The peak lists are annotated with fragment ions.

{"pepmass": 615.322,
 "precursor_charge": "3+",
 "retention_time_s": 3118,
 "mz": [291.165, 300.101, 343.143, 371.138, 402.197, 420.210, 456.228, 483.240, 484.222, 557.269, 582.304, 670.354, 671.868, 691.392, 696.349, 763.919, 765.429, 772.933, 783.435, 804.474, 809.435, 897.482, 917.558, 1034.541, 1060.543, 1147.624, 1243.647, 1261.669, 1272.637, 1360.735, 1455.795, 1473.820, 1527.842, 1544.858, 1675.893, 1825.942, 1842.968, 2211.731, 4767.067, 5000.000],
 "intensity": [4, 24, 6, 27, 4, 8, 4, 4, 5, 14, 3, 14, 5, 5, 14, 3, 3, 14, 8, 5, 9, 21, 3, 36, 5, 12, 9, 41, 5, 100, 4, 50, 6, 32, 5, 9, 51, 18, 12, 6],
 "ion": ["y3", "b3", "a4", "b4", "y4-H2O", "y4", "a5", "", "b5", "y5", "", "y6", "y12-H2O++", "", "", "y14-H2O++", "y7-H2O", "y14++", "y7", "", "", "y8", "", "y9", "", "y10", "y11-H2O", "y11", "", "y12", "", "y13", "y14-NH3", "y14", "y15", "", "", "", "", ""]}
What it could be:
* (-17.03)-QGMALVNIHNILHEGSK	confident
Modified residues: cyclisation to pyroglutamate on the N-terminus
Molecular formula: C80H130N24O24S
Calculated mass: 1842.9411 Da
Share of listed intensity explained: 75%
Backbone bonds with an ion: 13 of 16
Neutral mass: 1842.944 Da

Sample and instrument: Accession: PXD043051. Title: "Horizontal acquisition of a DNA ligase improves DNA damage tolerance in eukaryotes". Sample from Adineta vaga. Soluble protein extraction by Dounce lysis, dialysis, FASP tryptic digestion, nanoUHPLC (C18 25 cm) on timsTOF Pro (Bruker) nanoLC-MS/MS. Digestion was done with trypsin. The instrument was timsTOF Pro.